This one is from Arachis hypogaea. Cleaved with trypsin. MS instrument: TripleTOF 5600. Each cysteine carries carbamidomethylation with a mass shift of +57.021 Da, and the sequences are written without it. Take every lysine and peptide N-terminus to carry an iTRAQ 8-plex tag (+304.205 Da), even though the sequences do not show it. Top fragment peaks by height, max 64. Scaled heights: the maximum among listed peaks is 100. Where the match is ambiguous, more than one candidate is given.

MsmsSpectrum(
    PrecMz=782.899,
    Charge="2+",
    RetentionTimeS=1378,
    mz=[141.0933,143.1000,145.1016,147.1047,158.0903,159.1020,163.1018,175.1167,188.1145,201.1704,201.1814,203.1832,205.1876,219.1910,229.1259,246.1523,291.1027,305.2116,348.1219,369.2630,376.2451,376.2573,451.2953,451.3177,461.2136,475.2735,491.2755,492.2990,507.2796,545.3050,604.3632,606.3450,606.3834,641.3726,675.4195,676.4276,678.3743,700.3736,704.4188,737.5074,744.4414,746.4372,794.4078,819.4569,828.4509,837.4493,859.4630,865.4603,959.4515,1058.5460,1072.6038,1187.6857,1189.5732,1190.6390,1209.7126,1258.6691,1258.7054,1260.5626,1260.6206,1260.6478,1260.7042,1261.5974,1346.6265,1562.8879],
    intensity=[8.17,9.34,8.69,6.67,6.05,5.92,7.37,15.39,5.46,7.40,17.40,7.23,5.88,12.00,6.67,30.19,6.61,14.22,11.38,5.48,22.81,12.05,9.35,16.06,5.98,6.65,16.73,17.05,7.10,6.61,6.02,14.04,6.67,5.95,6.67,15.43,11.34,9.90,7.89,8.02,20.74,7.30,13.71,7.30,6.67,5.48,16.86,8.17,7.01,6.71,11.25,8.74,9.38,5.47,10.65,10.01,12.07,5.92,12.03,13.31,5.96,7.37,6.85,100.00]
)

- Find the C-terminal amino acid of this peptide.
  Arginine, symbol R.

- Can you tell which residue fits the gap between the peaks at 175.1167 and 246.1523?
  Subtraction gives 71.0356, which matches the residue mass of alanine (A) (71.0371).

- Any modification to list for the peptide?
  The answer is no.

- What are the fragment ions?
  246.1523  y2
376.2451  b1
175.1167  y1
305.2116  intact tag
606.3450  b3
794.4078  b5
700.3736  y6
1189.5732  y11
865.4603  b6
507.2796  b2
959.4515  y9
1058.5460  y10
229.1259  y2-NH3
158.0903  y1-NH3
837.4493  a6

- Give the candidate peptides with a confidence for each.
  1) AMVMGAPLEDAR 0.99

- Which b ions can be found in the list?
  b1, b2, b3, b5 and b6.